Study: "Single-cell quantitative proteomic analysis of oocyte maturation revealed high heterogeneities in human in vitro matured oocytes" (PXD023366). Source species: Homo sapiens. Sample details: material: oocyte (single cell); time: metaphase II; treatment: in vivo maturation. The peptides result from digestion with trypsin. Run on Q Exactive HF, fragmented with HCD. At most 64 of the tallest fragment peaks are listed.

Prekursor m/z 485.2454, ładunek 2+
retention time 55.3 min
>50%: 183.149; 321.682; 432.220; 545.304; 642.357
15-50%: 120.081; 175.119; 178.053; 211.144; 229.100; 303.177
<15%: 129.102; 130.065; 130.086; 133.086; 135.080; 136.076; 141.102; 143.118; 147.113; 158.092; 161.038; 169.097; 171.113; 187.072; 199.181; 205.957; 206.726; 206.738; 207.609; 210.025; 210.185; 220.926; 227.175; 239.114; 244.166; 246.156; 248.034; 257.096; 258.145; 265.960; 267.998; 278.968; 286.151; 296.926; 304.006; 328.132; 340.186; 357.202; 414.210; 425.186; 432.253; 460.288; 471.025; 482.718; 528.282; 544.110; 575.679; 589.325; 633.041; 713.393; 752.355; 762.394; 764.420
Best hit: C[+39.9949]LAPLEGAR
Assignment confidence: more likely than not, 75%
Other contenders: something else - less likely, 25%
Precursor neutral mass: 968.476 Da
Fragment matches: y6^2 (321.682); y6 (642.357); y4 (432.220); y5 (545.304); internal PL-CO (183.149); y3 (303.177); a2 (229.100); internal PL (211.144); y1 (175.119); internal PLE (340.186); y7 (713.393); b2 (257.096); internal AP-CO (141.102); internal AP (169.097); y4-H2O (414.210); y1-NH3 (158.092); b4 (425.186); y7^2 (357.202); y3-NH3 (286.151); y5-NH3 (528.282); b3 (328.132); y2 (246.156); y4-H2O^2 (207.609); internal EG (187.072)